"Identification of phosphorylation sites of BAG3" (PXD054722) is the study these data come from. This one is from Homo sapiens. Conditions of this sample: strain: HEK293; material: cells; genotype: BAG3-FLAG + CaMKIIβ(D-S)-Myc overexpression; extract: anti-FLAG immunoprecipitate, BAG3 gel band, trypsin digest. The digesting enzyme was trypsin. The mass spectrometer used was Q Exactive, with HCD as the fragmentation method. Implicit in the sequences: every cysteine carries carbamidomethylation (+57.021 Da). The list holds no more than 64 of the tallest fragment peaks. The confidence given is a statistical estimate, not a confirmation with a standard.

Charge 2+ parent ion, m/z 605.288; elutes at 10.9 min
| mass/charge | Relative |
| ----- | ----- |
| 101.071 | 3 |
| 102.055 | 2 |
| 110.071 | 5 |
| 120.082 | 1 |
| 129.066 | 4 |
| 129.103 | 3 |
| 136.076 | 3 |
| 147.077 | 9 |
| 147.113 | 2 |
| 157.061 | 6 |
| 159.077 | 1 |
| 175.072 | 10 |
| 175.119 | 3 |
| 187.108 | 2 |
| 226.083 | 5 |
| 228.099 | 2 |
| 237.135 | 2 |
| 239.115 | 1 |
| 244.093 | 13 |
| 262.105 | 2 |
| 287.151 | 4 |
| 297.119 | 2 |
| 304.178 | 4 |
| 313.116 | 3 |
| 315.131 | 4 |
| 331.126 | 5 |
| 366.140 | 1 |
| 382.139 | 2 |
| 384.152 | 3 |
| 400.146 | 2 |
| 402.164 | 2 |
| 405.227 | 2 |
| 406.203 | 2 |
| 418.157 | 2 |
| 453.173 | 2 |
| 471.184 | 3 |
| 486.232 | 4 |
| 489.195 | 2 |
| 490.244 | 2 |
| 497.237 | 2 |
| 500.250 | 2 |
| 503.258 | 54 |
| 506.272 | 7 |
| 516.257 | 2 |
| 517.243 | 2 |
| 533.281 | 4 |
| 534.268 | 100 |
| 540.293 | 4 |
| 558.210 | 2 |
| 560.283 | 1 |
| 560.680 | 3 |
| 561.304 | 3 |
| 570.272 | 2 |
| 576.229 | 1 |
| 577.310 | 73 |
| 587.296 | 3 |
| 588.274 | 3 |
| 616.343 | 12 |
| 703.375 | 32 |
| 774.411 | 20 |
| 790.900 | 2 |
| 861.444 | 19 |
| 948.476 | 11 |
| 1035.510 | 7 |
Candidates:
* SSSSSASLPSSGR | confident, 99%
Modified residues: none
Calculated mass: 1208.5633 Da
Share of listed intensity explained: 43%
Species: Homo sapiens
Observed mass: 1208.561 Da
Peptide ends: one end was not made by the enzyme
Annotation: 175.119 y1, 406.203 y4, 503.258 y5, 616.343 y6, 703.375 y7, 774.411 y8, 861.444 y9, 948.476 y10, 1035.510 y11, 175.072 b2, 262.105 b3, 486.232 y5-NH3, 157.061 b2-H2O, 244.093 b3-H2O, 331.126 b4-H2O, 418.157 b5-H2O, 489.195 b6-H2O, 576.229 b7-H2O, 147.077 a2, 159.077 SA internal